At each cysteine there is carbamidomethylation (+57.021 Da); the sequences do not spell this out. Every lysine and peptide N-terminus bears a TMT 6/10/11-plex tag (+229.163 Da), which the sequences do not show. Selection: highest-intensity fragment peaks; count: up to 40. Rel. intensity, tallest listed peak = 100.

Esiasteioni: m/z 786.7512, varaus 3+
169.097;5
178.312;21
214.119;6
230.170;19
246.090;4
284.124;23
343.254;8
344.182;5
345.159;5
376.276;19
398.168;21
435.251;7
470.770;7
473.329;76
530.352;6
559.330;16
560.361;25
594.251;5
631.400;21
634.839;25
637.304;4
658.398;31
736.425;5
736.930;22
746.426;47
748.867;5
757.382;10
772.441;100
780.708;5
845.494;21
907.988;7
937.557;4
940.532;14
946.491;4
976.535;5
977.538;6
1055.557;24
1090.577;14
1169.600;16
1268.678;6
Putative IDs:
1. ISEVNPADNVNMVDASPK (0.99)
Modified residues: only the fixed ones
Chemical formula: C95[13C]8H170N24[15N]2O34S
Monoisotopic mass: 2357.2303 Da
Mass error: +0.6 ppm
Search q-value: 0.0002
Observed mass: 2357.232 Da
Annotation: {"int PA": 169.097, "int VN": 214.119, "tag ion": 230.170, "int NM": 246.090, "int PAD": 284.124, "b(1)": 343.254, "int VNM": 345.159, "y(1)": 376.276, "int NPAD": 398.168, "y(2)": 473.329, "b(3)": 559.330, "y(3)": 560.361, "y(4)": 631.400, "b(4)": 658.398, "y(5)": 746.426, "b(5)": 772.441, "y(6)": 845.494, "b(7)": 940.532, "y(7)": 976.535, "y(7) M+1": 977.538, "b(8)": 1055.557, "y(8)": 1090.577, "b(9)": 1169.600, "b(10)": 1268.678}

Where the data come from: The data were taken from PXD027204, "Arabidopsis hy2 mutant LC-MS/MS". The sample was sourced from Arabidopsis thaliana. Cleaved with trypsin. Run on Orbitrap Fusion Lumos, fragmented with HCD.